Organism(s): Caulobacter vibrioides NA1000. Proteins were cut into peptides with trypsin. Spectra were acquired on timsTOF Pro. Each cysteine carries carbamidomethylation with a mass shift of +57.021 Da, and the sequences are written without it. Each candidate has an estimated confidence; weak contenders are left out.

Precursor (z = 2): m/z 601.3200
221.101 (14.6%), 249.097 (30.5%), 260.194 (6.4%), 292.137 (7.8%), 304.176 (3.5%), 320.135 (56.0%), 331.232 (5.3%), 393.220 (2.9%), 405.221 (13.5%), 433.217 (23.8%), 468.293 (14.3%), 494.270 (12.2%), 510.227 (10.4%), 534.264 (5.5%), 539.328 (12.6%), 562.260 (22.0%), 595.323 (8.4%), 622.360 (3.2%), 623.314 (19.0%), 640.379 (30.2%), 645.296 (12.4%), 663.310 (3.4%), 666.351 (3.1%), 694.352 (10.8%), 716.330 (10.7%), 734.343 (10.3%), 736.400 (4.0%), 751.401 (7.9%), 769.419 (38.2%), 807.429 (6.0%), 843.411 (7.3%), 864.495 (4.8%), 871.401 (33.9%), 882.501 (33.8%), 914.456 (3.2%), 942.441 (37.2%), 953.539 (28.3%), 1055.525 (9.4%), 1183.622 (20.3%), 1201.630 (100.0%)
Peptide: [Gln->pyro-Glu]-QHALETAHALK - 99%
Mass error: +0.3 ppm; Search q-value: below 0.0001; Source protein: 2-dehydro-3-deoxyphosphooctonate aldolase (kdsA, B8H5A9); Protein's organism: Caulobacter vibrioides; Order not fixed by the main ion series: Q1-H2
Annotated peaks:
m/z 1201.63: precursor
m/z 320.14: b3
m/z 769.42: y7
m/z 942.44: b9
m/z 871.40: b8
m/z 882.50: y8
m/z 249.10: b2
m/z 640.38: y6
m/z 953.54: y9
m/z 433.22: b4
m/z 562.26: b5
m/z 221.10: a2
m/z 468.29: y4
m/z 405.22: a4
m/z 539.33: y5
m/z 645.30: b6-H2O
m/z 716.33: b7-H2O
m/z 734.34: b7
m/z 1055.53: b10
m/z 751.40: y7-H2O
m/z 292.14: a3
m/z 843.41: a8
m/z 260.19: y2
m/z 534.26: a5
m/z 331.23: y3
m/z 864.50: y8-H2O
m/z 663.31: b6
m/z 622.36: y6-H2O
m/z 393.22: internal AHAL